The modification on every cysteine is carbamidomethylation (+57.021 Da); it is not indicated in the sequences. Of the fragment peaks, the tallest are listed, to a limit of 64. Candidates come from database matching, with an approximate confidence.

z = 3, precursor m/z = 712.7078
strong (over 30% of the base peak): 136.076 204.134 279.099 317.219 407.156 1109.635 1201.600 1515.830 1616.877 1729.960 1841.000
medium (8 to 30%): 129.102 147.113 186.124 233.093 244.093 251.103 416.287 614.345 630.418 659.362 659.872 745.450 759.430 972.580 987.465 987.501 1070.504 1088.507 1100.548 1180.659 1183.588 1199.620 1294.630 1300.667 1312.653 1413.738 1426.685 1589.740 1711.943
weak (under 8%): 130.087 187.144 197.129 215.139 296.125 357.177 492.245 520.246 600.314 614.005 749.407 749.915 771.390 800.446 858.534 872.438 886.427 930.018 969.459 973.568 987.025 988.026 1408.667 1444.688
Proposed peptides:
- YDQLTPTHAHNIDTIVIGK	secure, 99%
Modifications: none | Chemical formula: C95H150N26O30 | Backbone bonds with an ion: 16 of 18 | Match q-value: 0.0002 | Protein: Uncharacterized protein LOC113495986 (LOC113507796, A0A7E5X040) | Protein positions: 109-127 | Organism: Trichoplusia ni | Measured neutral mass: 2135.102 Da
Peaks accounted for: y1-H2O = 129.102; y1-NH3 = 130.087; imm(Y) = 136.076; y1 = 147.113; y2-H2O = 186.124; internal-LT-CO = 187.144; internal-LT-H2O = 197.129; y2 = 204.134; internal-LT = 215.139; internal-DQ = 244.093; a2 = 251.103; b2 = 279.099; y3 = 317.219; internal-DQL = 357.177; b3 = 407.156; y4 = 416.287; a4 = 492.245; b4 = 520.246; y6 = 630.418; y12 2+ = 659.362; y7 = 745.450; y14-H2O 2+ = 749.407; y14-NH3 2+ = 749.915; y8 = 858.534; y9 = 972.580; y18 2+ = 987.025; y10 = 1109.635; y11 = 1180.659; y14 = 1515.830; b14-H2O = 1589.740; y15 = 1616.877; y16-H2O = 1711.943; y16 = 1729.960; y17-NH3 = 1841.000

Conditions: The study's record names Spodoptera frugiperda and Trichoplusia ni. The sample: strain: High Five; material: cells; extract: tryptic peptides, high pH reversed-phase prefractionated; method: MaxQuant Andromeda peak list, HCD FTMS. The proteins underwent trypsin digestion. Charge deconvolution was applied to those fragments whose charge was readable.